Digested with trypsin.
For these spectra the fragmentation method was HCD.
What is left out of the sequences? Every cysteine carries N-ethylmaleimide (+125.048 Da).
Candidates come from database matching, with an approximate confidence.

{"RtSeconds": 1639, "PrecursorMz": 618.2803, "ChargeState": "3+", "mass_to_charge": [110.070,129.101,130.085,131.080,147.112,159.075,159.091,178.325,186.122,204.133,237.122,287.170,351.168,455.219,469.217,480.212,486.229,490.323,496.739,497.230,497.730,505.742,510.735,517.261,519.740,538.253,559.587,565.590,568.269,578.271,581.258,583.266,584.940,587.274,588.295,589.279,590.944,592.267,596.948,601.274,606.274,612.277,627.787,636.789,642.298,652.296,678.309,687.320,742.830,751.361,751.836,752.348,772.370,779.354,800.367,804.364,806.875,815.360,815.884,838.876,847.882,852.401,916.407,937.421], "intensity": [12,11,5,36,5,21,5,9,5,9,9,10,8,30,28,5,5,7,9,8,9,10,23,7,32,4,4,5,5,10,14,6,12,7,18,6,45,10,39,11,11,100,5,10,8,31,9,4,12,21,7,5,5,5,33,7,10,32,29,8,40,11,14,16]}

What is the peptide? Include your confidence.
SASWRPDHTYATEM[+15.9949]GK
How sure: 99%

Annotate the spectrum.
110.07 imm. H, 129.10 y1-18, 130.09 y1-17, 131.08 a2, 147.11 y1, 159.08 b2, 159.09 imm. W, 186.12 y2-18, 204.13 y2, 287.17 y3-64, 351.17 y3, 469.22 b8^2, 480.21 y4, 510.74 b9-18^2, 517.26 y5-64, 519.74 b9^2, 565.59 y14^3, 581.26 y5, 588.30 y6-64, 592.27 b10-18^2, 596.95 precursor-64^3, 601.27 b10^2, 612.28 precursor-18^3, 627.79 b11-18^2, 636.79 b11^2, 652.30 y6, 678.31 b12-18^2, 687.32 b12^2, 742.83 b13-18^2, 751.36 y7-64, 751.84 b13^2, 772.37 a7, 800.37 b7, 804.36 y13^2, 815.36 y7, 815.88 y14-64^2, 838.88 y14-18^2, 847.88 y14^2, 916.41 y8, 937.42 b8